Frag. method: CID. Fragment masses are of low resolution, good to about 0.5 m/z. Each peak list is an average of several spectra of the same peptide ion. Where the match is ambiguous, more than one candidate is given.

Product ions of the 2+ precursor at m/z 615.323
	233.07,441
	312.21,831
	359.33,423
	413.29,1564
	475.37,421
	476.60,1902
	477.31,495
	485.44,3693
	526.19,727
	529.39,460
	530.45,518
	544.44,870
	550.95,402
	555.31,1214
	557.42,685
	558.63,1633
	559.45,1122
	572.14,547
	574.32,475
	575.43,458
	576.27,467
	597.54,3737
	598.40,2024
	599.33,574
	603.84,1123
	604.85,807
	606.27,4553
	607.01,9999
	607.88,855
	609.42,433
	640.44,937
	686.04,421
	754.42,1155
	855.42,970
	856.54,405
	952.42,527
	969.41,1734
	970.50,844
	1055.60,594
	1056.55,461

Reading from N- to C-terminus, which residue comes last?
It is arginine (R).

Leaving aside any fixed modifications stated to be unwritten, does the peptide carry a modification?
No, none.

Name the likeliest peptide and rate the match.
IFNTNNLTHR
Confidence in the match: 0.99

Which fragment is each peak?
* 312.21 = y2
* 413.29 = y3
* 526.19 = y4
* 640.44 = y5
* 754.42 = y6
* 855.42 = y7
* 969.41 = y8
* 485.44 = y8^2
* 1055.60 = b9
* 952.42 = y8-NH3
* 572.14 = b5-H2O
* 233.07 = a2
* 606.27 = precursor-H2O^2
* 856.54 = y7+i
* 970.50 = y8+i
* 1056.55 = b9+i

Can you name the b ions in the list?
b9.

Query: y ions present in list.
y2, y3, y4, y5, y6, y7 and y8.

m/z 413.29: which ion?
The peak at m/z 413.29 is the ion y3, which here means the last 3 residues (THR), charge 1+.